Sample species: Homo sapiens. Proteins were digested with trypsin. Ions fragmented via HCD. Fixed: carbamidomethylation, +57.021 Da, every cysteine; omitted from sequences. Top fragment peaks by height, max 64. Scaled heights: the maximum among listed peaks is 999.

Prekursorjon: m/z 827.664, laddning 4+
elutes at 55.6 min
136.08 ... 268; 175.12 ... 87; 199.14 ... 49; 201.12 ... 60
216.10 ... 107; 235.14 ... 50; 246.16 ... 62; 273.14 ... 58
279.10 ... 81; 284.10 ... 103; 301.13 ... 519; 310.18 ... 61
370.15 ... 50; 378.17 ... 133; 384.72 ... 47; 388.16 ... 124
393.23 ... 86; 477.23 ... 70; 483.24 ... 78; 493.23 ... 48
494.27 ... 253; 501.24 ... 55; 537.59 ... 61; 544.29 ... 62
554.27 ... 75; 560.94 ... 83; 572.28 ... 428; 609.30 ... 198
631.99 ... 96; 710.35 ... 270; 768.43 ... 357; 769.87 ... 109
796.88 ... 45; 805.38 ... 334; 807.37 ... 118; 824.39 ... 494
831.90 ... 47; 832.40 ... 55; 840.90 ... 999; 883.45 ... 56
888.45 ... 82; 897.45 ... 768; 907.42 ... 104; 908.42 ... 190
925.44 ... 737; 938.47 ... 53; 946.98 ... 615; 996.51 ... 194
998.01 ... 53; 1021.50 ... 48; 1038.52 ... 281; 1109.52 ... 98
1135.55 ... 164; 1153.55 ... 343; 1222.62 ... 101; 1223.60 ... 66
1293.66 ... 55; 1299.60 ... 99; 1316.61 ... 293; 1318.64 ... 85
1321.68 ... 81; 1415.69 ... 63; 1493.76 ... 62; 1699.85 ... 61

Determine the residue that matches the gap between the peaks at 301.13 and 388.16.
It works out to 87.03, which fits serine (S) (residue mass 87.03).

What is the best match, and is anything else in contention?
#1 YHSLAPMYYRGAQAAIVVYDITNTDTFAR (confidence 99%)

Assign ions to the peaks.
136.08 Imm-Y, 175.12 y1, 199.14 int. VV, 201.12 int. SL, 216.10 int. TN, 246.16 y2, 273.14 a2, 279.10 int. YD, 301.13 b2, 370.15 b3-H2O, 378.17 int. VYD, 388.16 b3, 393.23 y3, 477.23 int. VVYD, 483.24 b4-H2O, 493.23 int. YDIT, 494.27 y4, 501.24 b4, 544.29 a5, 554.27 b5-H2O, 560.94 b15³⁺, 572.28 b5, 609.30 y5, 710.35 y6, 769.87 b13²⁺, 805.38 b14²⁺, 807.37 y7-NH3, 824.39 y7, 831.90 b15-H2O²⁺, 832.40 b15-H2O²⁺ 13C, 840.90 b15²⁺, 888.45 b16-H2O²⁺, 897.45 b16²⁺, 907.42 y8-H2O, 908.42 y8-NH3, 925.44 y8, 938.47 b17-NH3²⁺, 946.98 b17²⁺, 996.51 b18²⁺, 1021.50 b27³⁺, 1038.52 y9, 1153.55 y10, 1316.61 y11, 1415.69 y12

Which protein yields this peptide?
Ras-related protein Rab-5C (RAB5C, P51148), residues 83 to 111.

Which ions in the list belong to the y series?
y1, y2, y3, y4, y5, y6, y7, y8, y9, y10, y11 and y12.

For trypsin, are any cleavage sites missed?
Missed cleavage count: 1; located after R10.

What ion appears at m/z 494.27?
The peak at m/z 494.27 belongs to y4, i.e. the last 4 residues (TFAR), charge 1+.